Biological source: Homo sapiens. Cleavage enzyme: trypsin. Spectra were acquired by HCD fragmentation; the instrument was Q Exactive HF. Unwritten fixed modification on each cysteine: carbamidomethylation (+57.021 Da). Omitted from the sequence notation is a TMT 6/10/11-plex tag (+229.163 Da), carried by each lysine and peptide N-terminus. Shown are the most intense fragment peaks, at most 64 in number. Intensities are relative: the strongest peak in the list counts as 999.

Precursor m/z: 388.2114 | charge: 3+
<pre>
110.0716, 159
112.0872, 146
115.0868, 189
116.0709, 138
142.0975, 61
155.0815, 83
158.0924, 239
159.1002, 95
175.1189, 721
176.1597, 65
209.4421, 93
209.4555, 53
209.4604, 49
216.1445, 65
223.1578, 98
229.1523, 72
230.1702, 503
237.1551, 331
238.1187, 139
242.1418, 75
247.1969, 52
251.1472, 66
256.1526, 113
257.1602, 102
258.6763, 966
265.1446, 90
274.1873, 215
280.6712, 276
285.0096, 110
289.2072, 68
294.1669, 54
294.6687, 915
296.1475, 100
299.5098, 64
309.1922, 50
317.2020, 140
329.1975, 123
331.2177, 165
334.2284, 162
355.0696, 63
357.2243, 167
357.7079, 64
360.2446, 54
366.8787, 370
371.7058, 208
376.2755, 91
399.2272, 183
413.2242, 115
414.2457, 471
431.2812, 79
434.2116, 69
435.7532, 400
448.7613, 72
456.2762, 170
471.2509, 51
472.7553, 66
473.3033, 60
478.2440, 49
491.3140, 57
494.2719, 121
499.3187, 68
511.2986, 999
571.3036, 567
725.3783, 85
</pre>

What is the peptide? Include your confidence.
SRDPGM[+15.9949]VR
Est. probability: 0.99
Lower-ranked matches: none found

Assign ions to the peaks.
175.1189 (y1), 274.1873 (y2), 478.2440 (y4), 317.2020 (b1), 473.3033 (b2), 237.1551 (b2^2), 294.6687 (b3^2), 371.7058 (b5^2), 158.0924 (y1-17), 257.1602 (y2-17), 357.2243 (y3-64), 414.2457 (y4-64), 511.2986 (y5-64), 456.2762 (b2-17), 571.3036 (b3-17), 725.3783 (b5-17), 289.2072 (a1), 366.8787 (prec-64^3), 112.0872 (immonium R-17), 230.1702 (cleaved tag)

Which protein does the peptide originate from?
DNA replication licensing factor MCM7 (MCM7, P33993), residues 113 to 120.

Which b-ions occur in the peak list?
b1, b2, b3 and b5.

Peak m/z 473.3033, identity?
That peak, m/z 473.3033, is b2: the first 2 residues (SR), charge 1+.